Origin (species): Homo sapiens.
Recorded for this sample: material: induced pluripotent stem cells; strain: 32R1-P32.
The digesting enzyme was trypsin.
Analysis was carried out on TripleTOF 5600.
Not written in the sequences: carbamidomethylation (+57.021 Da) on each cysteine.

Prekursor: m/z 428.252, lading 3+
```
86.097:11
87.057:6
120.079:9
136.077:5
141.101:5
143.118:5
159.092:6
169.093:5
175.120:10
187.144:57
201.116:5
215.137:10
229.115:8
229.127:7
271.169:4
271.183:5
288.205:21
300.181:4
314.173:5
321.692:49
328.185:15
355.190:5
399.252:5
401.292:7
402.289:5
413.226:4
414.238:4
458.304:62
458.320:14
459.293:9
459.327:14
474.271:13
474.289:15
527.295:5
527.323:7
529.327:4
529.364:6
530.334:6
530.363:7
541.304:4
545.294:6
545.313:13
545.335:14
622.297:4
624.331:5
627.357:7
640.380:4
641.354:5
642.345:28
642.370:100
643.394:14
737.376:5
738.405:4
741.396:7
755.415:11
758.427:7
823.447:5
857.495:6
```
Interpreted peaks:
y1 +R: 175.120
y2 +L: 288.205
y3 +I: 401.292
y4 +G: 458.304
y6 +NA: 643.394
b2 +ID: 229.115
b3 +V: 328.185
b7-NH3: 737.376
internal DVV: 314.173
imm L/I: 86.097
imm N: 87.057
Ranking:
  IDVVVNNAGILR 0.99
Mods: none; Theoretical neutral mass: 1281.7405 Da; Bond coverage: 7 of 11; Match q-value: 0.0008; Protein match: Peroxisomal multifunctional enzyme type 2 (HSD17B4, P51659); Taxon: Homo sapiens